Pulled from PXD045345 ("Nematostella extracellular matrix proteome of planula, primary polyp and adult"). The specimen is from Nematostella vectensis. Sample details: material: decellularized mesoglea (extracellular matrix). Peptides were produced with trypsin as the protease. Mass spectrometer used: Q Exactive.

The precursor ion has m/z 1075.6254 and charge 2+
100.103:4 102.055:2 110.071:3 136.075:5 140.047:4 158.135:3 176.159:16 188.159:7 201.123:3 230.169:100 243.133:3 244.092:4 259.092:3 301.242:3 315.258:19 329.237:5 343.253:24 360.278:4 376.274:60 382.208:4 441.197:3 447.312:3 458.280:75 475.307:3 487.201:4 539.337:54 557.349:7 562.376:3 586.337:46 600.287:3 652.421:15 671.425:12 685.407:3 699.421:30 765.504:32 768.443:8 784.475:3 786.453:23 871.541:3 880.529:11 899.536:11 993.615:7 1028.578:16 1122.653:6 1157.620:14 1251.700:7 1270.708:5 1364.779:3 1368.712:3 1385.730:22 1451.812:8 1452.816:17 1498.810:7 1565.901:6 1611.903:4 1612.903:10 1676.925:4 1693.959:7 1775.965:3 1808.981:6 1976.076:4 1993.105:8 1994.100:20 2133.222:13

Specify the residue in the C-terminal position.
K, that is, lysine.

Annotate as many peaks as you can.
376.274 y1, 539.337 y2, 652.421 y3, 765.504 y4, 880.529 y5, 993.615 y6, 1122.653 y7, 1251.700 y8, 1364.779 y9, 1451.812 y10, 343.253 b1, 458.280 b2, 586.337 b3, 699.421 b4, 786.453 b5, 899.536 b6, 1028.578 b7, 1157.620 b8, 1270.708 b9, 1385.730 b10, 1498.810 b11, 1611.903 b12, 768.443 b5-H2O, 1368.712 b10-NH3, 315.258 a1, 671.425 a4, 871.541 a6, 201.123 internal IS, 243.133 internal IE, 244.092 internal DQ, 259.092 internal EE, 487.201 internal EELD, 102.055 Imm-E, 136.075 Imm-Y, 230.169 cleaved tag

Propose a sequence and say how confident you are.
[TMT6plex]-IDQISIEELDLIYK[TMT6plex]
Posterior probability: 99%

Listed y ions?
y1, y2, y3, y4, y5, y6, y7, y8, y9 and y10.

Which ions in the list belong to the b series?
b1, b2, b3, b4, b5, b6, b7, b8, b9, b10, b11 and b12.